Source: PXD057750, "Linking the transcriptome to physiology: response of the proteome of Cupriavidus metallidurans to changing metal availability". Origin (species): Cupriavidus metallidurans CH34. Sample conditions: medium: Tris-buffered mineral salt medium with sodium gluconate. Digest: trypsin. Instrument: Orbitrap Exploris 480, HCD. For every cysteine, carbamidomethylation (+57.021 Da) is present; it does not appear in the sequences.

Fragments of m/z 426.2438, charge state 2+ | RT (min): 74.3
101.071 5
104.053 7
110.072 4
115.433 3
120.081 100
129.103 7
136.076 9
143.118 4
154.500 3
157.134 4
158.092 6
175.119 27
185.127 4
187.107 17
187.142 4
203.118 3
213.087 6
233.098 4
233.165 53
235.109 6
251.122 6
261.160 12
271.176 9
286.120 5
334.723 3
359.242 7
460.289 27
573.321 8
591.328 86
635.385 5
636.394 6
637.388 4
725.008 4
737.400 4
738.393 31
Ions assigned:
120.081	Imm-F
591.328	y5
233.165	a2
738.393	y6
175.119	y1
460.289	y4
261.160	b2
271.176	y2-17
573.321	y5-18
359.242	y3
104.053	Imm-M
158.092	y1-17
185.127	internal AL
157.134	internal AL-28
Best hit: LFMTALR
Match probability: 99%
Precursor mass error: -0.5 ppm | Explained intensity: 77% | Cleavages seen: 5 of 6 | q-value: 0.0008 | Protein match: Isoprenyl transferase (uppS, Q1LNF4) | Protein positions: 87-93 | Measured neutral mass: 850.473 Da